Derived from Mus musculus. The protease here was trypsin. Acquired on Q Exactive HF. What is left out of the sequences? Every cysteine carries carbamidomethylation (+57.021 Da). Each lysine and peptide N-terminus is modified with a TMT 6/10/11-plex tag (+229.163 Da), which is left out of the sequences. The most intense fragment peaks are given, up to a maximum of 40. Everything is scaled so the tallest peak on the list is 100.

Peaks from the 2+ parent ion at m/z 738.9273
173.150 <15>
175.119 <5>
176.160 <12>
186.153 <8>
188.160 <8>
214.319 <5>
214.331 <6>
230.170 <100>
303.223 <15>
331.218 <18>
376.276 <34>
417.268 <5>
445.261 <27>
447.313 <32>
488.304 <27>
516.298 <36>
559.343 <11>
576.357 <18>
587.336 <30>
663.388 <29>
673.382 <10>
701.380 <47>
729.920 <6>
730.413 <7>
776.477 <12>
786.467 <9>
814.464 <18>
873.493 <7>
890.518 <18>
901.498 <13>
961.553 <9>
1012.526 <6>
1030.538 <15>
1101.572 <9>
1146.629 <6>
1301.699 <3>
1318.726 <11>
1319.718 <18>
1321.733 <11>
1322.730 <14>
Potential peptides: {"TNAANLSEAK": 0.99}
Modifications: only the fixed ones | Mass error: +3.4 ppm | Explained intensity: 83% | Bonds covered: 9 of 9 | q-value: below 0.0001 | Order not fixed by the main ion series: none
Fragment ions: whole tag (230.17) | b_5 (701.38) | b_3 (516.30) | y_1 (376.28) | y_2 (447.31) | b_4 (587.34) | y_4 (663.39) | b_2 (445.26) | a_3 (488.30) | b_6 (814.46) | b_1 (331.22) | y_6 (890.52) | y_3 (576.36) | b_8 (1030.54) | a_1 (303.22) | b_7 (901.50) | y_5 (776.48) | a_4 (559.34) | a_5 (673.38) | a_6 (786.47) | y_7 (961.55) | b_9 (1101.57) | y_6-NH3 (873.49) | p-NH3 2+ (730.41) | y_9 (1146.63) | p-H2O 2+ (729.92) | b_8-H2O (1012.53) | a_2 (417.27)